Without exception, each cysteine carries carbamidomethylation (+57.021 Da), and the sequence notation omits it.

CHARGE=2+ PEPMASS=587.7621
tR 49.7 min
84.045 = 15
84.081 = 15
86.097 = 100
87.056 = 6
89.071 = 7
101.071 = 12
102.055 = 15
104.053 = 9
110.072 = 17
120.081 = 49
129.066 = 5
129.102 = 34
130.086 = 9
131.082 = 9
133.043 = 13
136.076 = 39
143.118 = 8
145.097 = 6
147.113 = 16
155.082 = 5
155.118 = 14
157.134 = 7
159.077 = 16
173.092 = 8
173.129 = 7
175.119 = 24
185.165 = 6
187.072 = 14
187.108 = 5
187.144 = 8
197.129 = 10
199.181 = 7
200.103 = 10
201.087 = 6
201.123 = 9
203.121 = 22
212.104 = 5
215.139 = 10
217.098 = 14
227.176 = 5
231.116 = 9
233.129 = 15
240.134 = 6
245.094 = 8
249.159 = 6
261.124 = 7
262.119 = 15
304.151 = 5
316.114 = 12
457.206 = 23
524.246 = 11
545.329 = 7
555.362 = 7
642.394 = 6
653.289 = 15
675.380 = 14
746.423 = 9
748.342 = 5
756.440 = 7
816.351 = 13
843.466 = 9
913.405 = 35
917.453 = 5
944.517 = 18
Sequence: FNPYEGYER
Conf.: 99%
Molecular formula: C54H71N13O17
Precursor error: +0.5 ppm
Matched intensity: 31%
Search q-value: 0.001
Protein: Bystin (GL50803_0016882, A8BB33)
Position in protein: 180-188
Taxon: Giardia intestinalis
Measured neutral mass: 1173.510 Da
Residues the ladder does not order: F1-N2, G6-E8
Marked peaks:
y1 175.119
y4 524.246
y5 653.289
y6 816.351
y7 913.405
y7++ 457.206
b2 262.119
b2-NH3 245.094
imm. E-H2O 84.045
imm. N 87.056
imm. E 102.055
imm. F 120.081
imm. Y 136.076

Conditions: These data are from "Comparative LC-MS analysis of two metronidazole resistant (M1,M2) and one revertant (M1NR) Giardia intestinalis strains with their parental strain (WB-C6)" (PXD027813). The sample was prepared from Giardia lamblia ATCC 50803. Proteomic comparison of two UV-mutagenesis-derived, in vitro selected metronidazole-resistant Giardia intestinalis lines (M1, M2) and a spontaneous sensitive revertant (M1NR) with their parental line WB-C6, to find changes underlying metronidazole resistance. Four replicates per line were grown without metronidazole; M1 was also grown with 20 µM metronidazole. The sample was digested using trypsin. Data were collected with HCD fragmentation on Q Exactive Plus.